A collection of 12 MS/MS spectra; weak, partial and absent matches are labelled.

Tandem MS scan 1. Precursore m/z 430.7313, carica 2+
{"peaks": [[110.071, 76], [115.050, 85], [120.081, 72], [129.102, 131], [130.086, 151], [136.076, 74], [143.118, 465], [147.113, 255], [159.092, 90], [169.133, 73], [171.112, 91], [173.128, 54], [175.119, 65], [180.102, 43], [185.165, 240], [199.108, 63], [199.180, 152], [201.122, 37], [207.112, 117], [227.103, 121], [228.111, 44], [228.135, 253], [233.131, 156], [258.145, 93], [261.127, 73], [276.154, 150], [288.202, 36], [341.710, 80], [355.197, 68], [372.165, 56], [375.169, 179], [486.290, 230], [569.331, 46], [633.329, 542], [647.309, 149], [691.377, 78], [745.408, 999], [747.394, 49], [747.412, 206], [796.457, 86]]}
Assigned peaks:
ion	m/z
b2	115.050
y1-H2O	129.102
y1-NH3	130.086
y1	147.113
b3	228.135
y2-H2O	258.145
y2	276.154
y3-H2O	355.197
b4	375.169
y4	486.290
y5-CH4SO	569.331
y5	633.329
Best hit: GGIM[Oxidation]IPEK (confidence 80%)

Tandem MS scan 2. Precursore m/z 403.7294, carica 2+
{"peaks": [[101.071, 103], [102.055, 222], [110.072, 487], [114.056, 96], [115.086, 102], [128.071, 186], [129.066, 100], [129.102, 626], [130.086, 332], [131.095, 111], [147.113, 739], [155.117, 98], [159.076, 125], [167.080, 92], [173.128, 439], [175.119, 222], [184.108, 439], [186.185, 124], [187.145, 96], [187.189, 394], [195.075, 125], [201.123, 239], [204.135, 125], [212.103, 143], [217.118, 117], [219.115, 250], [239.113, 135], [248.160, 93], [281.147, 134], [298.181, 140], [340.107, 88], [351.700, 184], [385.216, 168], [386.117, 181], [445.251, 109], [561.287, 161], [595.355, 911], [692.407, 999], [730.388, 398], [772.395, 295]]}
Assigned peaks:
ion	m/z
imm H	110.072
y1-H2O	129.102
y1-NH3	130.086
y1	147.113
a2	184.108
b2-NH3	195.075
b2	212.103
int(HT)	239.113
y2	248.160
y5²⁺	298.181
y3	385.216
y5	595.355
y6	692.407
Best hit: NPPIHTK (confidence 80%)

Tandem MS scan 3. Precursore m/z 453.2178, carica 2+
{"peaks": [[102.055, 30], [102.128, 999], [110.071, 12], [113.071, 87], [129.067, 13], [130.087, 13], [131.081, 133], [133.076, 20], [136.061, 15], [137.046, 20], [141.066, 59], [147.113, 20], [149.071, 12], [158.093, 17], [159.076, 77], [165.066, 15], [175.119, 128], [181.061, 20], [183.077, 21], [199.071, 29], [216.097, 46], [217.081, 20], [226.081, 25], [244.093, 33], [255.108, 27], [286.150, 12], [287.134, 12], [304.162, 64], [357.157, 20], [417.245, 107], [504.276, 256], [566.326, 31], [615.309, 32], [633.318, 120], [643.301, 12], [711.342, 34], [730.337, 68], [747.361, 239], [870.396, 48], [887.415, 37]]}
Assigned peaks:
ion	m/z
imm E	102.055
a2	131.081
b2-H2O	141.066
y1-NH3	158.093
b2	159.076
y1	175.119
int(ES-H2O)	199.071
int(TN)	216.097
int(ES)	217.081
int(NE-H2O)	226.081
int(NE)	244.093
b3-H2O	255.108
y2-H2O	286.150
y2-NH3	287.134
y2	304.162
y3	417.245
y4	504.276
y5-H2O	615.309
y5	633.318
y6-NH3	730.337
y6	747.361
Best hit: GTNESLER (confidence 98%)

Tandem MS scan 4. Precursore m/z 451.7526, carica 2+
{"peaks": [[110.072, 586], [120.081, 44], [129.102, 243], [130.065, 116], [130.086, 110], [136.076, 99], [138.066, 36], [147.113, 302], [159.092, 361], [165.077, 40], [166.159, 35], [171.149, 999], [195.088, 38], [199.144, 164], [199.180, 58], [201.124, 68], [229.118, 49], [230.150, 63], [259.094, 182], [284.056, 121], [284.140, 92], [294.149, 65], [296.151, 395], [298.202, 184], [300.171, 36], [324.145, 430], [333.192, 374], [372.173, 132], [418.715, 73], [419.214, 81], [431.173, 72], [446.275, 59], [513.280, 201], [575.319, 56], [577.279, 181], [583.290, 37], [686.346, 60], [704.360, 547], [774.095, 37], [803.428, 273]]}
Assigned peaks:
ion	m/z
y1-H2O	129.102
y1-NH3	130.086
y1	147.113
imm W	159.092
a2	171.149
b2	199.144
int(VE-CO)	201.124
int(VE)	229.118
int(EE)	259.094
int(LW)	300.171
y2	333.192
int(EEL)	372.173
y3	446.275
y4	575.319
y5-H2O	686.346
y5	704.360
y6	803.428
Best hit: VVEELWK (confidence 95%)

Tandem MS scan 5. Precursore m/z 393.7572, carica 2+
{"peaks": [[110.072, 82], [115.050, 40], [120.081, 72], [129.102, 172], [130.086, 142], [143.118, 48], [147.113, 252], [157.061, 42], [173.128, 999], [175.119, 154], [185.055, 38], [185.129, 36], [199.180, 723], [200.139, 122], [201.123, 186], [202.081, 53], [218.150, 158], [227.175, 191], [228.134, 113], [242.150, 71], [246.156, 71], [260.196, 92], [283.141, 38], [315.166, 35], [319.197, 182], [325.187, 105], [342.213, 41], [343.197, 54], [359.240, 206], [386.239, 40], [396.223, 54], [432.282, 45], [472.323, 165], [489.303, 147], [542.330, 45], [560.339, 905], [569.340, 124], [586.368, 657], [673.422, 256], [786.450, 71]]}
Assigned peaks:
ion	m/z
y1-H2O	129.102
y1-NH3	130.086
y1	147.113
int(LA)	185.129
a2	199.180
y2-H2O	200.139
y2-NH3	201.123
y2	218.150
b2	227.175
int(LAG)	242.150
y3	319.197
int(AGLT)	343.197
y4	432.282
y5	489.303
y6-H2O	542.330
y6	560.339
y7	673.422
Best hit: LLAGLTAK (confidence 99%)

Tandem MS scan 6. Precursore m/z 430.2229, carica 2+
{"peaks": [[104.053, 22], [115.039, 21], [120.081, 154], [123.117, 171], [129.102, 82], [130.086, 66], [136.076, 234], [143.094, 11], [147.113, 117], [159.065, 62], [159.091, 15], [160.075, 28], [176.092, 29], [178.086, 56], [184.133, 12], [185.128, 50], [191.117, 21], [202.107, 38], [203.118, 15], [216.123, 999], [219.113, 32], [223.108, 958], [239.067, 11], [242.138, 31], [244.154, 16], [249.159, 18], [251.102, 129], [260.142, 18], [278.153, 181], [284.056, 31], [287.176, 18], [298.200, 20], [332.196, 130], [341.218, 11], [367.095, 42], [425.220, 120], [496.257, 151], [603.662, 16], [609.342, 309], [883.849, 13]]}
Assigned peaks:
ion	m/z
imm M	104.053
imm F	120.081
y1-H2O	129.102
y1-NH3	130.086
imm Y	136.076
y1	147.113
int(LA)	185.128
int(AF-CO)	191.117
int(AF)	219.113
a2	223.108
b2	251.102
y2-H2O	260.142
y2	278.153
int(LAF)	332.196
y3	425.220
y4	496.257
y5	609.342
Best hit: SYLAFMK (confidence 90%)

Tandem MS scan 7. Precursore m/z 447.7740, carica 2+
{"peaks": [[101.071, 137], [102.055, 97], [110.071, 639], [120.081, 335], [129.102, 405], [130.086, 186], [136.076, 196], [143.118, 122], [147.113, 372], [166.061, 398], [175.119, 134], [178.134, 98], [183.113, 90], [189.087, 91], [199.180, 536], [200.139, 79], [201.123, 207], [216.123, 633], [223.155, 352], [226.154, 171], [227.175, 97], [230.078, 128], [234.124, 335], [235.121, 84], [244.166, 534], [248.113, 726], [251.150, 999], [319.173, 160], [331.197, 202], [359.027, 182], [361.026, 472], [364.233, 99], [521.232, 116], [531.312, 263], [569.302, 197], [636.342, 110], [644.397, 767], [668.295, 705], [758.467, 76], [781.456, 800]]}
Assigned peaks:
ion	m/z
imm H	110.071
y1-H2O	129.102
y1-NH3	130.086
y1	147.113
int(IS-H2O)	183.113
int(IS)	201.123
a2	223.155
y2-H2O	226.154
y2	244.166
b2	251.150
y3	331.197
b3	364.233
y5	531.312
y6	644.397
y7	781.456
Best hit: LHISISPK (confidence 95%)

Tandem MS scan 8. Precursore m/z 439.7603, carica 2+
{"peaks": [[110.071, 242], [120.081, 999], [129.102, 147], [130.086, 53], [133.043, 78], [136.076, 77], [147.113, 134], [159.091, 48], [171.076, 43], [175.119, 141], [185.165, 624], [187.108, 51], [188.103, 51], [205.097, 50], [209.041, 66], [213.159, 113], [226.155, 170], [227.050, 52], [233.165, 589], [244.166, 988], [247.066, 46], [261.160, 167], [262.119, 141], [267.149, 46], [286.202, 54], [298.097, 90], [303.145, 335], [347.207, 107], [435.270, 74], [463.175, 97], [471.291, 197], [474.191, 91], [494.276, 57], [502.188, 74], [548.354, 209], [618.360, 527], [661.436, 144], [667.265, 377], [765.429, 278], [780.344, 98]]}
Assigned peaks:
ion	m/z
imm F	120.081
y1-H2O	129.102
y1-NH3	130.086
y1	147.113
int(FG)	205.097
y2-H2O	226.155
a2	233.165
y2	244.166
b2	261.160
int(FGG)	262.119
y5	471.291
y6	618.360
y7	765.429
Best hit: IFFGGLPK (confidence 90%)

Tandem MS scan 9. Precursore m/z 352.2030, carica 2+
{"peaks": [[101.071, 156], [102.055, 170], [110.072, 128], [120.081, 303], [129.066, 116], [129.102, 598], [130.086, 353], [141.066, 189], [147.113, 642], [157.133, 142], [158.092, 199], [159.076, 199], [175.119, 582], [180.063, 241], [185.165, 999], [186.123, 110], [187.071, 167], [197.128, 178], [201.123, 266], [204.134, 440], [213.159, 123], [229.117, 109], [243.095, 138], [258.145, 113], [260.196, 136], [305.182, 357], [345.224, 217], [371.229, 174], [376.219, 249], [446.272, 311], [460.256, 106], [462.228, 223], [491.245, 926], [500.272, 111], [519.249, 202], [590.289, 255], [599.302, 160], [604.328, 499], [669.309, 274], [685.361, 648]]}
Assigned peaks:
ion	m/z
y1-H2O	129.102
y1-NH3	130.086
int(TG-H2O)	141.066
y1	147.113
int(TG)	159.076
a2	185.165
y2-H2O	186.123
int(DA)	187.071
int(ID-CO)	201.123
y2	204.134
b2	213.159
int(ID)	229.117
y3	305.182
y4	376.219
y5	491.245
b5	500.272
y6	604.328
Best hit: VIDATGK (confidence 95%)

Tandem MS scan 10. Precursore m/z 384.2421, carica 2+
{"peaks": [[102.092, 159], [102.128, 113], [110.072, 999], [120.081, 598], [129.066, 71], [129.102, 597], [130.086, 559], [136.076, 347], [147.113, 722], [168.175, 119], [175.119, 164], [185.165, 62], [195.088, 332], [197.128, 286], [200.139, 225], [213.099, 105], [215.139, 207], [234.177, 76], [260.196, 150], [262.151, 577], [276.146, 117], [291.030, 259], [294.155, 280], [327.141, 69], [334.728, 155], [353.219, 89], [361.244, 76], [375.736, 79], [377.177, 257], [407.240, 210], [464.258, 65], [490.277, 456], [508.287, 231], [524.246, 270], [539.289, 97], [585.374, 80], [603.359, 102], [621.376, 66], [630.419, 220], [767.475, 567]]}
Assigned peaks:
ion	m/z
imm H	110.072
y1-H2O	129.102
y1-NH3	130.086
y1	147.113
b2	195.088
int(LT-H2O)	197.128
int(LT)	215.139
y2	260.196
b3-H2O	276.146
b3	294.155
y3	361.244
b4	407.240
b5-H2O	490.277
b5	508.287
b6-H2O	603.359
b6	621.376
y6	630.419
prec	767.475
Best hit: HGVLTLK (confidence 95%)

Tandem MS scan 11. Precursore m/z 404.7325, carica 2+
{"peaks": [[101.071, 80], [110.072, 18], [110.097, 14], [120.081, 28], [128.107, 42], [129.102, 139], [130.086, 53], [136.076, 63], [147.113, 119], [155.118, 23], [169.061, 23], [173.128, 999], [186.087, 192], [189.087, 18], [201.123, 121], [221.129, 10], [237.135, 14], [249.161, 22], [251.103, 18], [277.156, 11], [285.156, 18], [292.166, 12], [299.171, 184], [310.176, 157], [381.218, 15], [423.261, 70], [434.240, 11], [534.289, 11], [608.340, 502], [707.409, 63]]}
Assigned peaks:
ion	m/z
imm Q	101.071
y1-H2O	129.102
y1-NH3	130.086
imm Y	136.076
y1	147.113
a2	173.128
int(GQ)	186.087
b2	201.123
int(LY-CO)	249.161
int(LY)	277.156
int(VGQ)	285.156
y2-H2O	292.166
int(GQL)	299.171
y2	310.176
y3	423.261
y4-NH3	534.289
y5	608.340
y6	707.409
Best hit: TVGQLYK (confidence 90%)

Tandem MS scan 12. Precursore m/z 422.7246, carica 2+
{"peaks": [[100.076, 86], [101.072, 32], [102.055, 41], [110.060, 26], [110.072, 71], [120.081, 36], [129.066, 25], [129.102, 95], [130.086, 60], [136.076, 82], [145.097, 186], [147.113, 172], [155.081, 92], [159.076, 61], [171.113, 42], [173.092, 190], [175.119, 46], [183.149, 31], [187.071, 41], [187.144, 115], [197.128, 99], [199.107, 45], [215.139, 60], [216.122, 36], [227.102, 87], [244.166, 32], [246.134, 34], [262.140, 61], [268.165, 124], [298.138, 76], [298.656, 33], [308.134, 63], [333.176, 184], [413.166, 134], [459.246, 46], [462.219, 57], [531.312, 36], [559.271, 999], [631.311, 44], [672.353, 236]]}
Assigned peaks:
ion	m/z
imm E	102.055
y1-H2O	129.102
y1-NH3	130.086
a2	145.097
y1	147.113
b2-H2O	155.081
int(AD-CO)	159.076
b2	173.092
int(AD)	187.071
int(TL-CO)	187.144
int(TL-H2O)	197.128
int(PE-CO)	199.107
int(TL)	215.139
int(PE)	227.102
y2	262.140
b3-H2O	268.165
int(PEA)	298.138
y3	333.176
int(PEAD)	413.166
y4	462.219
y5	559.271
y6	672.353
Best hit: ATLPEADK (confidence 98%)

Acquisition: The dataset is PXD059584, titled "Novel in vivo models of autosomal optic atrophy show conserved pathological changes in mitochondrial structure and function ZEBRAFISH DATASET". Source species: Danio rerio. 25 larval heads lysed in LYSE buffer with beads and sonication; iST kit (PreOmics) digestion; C18 nano-LC (Ultimate 3000 RSLCnano) on Q Exactive, HCD; MaxQuant label-free quantification. The sample: material: larval heads. Digestion of the proteins employed trypsin. Instrument = Q Exactive. Multiply charged fragments may be listed at their singly charged m/z, since the data were charge-deconvoluted.